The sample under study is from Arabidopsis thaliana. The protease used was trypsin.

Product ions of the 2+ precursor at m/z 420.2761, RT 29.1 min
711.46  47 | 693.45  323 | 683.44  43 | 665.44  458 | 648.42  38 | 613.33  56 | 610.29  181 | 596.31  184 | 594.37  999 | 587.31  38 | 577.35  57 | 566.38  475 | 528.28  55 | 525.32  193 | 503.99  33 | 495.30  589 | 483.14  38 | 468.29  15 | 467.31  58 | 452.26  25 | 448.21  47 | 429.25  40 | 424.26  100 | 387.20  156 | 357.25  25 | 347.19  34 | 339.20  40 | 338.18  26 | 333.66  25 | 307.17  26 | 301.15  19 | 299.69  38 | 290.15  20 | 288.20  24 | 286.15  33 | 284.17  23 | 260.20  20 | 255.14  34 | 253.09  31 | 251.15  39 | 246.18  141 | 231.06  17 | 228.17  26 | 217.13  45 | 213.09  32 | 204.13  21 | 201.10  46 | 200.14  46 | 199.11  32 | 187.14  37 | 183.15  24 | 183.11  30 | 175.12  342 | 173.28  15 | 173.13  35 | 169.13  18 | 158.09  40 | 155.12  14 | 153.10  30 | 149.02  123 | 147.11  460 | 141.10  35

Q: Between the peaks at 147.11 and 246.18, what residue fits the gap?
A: The gap amounts to 99.07; the matching residue is valine (V) at residue mass 99.07.

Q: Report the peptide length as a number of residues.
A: Its length is 8 residues.

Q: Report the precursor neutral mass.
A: From (m/z − 1.00728) × 2 we get 838.538 Da.

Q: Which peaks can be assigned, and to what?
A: y1 +K at 147.11, y2 +V at 246.18, y7 at 683.44, b4 at 424.26, b5 +A at 495.30, b6 +V at 594.37, y2-18 at 228.17, b6-17 at 577.35, a5 at 467.31, a6 at 566.38, int(PVAA) at 339.20

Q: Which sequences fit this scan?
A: RPVAAVVK (0.95)

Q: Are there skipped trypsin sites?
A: No site was missed.

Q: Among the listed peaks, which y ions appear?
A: y1, y2 and y7.

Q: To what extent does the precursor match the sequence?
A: theoretical_mz=420.2767; error=-1.5 ppm.

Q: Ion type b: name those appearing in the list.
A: b4, b5 and b6.